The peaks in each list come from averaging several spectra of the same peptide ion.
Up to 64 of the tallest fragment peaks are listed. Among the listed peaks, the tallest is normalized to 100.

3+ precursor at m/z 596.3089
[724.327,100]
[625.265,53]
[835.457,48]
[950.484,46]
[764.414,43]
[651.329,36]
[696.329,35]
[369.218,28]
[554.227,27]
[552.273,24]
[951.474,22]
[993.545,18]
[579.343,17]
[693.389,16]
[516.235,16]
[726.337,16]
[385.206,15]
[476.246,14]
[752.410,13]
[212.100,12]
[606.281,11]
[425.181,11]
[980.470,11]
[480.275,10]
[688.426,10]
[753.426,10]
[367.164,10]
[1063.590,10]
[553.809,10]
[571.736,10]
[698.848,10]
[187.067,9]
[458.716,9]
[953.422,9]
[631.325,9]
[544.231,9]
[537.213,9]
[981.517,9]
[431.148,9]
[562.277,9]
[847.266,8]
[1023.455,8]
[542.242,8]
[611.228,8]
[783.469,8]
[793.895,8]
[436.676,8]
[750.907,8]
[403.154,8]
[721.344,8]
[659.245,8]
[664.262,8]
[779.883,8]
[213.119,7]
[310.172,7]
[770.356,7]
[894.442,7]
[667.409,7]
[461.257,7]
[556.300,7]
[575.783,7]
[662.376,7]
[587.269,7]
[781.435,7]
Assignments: 724.327 (b7) | 625.265 (b6) | 835.457 (y8) | 950.484 (y9) | 764.414 (y7) | 696.329 (a7) | 554.227 (b5) | 951.474 (y9 M+1) | 579.343 (y5) | 693.389 (y6) | 480.275 (y4) | 310.172 (y2)
Call: HGPFDAVIDAANVGLYK
Match confidence: firm
Formula: C82H123N21O24
Calculated monoisotopic mass: 1785.9050 Da
Explained intensity: 44%
Cleavages seen: 10 of 16
Stretches of unproven order: H1-D5, G14-L15, Y16-K17

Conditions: The sample comes from Zea mays. These are CID spectra.